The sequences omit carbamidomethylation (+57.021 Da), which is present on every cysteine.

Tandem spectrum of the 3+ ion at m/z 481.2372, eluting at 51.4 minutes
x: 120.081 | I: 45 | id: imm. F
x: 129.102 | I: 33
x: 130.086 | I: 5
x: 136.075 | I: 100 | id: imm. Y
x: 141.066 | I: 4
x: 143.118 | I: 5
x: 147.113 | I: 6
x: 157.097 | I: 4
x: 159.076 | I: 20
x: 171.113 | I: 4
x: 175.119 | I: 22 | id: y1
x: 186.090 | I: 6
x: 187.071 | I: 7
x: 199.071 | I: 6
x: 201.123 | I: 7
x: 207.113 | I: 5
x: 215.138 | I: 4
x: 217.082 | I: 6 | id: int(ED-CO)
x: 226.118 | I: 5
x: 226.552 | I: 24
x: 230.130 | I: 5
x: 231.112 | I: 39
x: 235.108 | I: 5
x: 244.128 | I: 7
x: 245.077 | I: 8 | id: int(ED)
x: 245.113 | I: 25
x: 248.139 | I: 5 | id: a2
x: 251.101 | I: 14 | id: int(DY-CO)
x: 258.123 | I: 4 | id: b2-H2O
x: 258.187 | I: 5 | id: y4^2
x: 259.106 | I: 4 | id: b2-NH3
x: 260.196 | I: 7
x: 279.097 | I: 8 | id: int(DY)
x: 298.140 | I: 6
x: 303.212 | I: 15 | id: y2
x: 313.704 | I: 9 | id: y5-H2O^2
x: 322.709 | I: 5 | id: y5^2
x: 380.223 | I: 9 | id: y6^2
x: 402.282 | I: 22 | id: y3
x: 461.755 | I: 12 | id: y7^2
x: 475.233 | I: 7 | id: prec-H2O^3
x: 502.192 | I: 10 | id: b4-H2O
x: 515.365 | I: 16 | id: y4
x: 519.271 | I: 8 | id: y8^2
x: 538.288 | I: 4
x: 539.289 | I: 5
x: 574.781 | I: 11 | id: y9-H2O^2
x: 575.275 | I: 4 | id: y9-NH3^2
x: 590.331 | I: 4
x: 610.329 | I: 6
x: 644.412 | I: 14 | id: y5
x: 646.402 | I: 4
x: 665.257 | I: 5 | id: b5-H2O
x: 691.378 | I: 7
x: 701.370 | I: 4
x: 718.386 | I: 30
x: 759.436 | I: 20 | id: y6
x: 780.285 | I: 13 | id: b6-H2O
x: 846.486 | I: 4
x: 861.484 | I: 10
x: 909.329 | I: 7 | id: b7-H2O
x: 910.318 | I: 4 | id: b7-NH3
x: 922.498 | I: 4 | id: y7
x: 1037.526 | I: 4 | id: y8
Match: QFEDYDELVKR [99%]
Mods: none
Chemical formula: C64H96N16O22
Theoretical neutral mass: 1440.6885 Da
Explained intensity: 57%
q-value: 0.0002
Species: Fervidobacterium changbaicum
Residues whose order the peaks leave open: Q1-E3

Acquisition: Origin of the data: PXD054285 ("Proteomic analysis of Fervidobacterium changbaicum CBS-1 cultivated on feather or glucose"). The sample was taken from Fervidobacterium changbaicum. Recorded for this sample: strain: CBS-1; genome: CP026721. The digestion used trypsin. Measurements were performed with Orbitrap Exploris 480 as the instrument.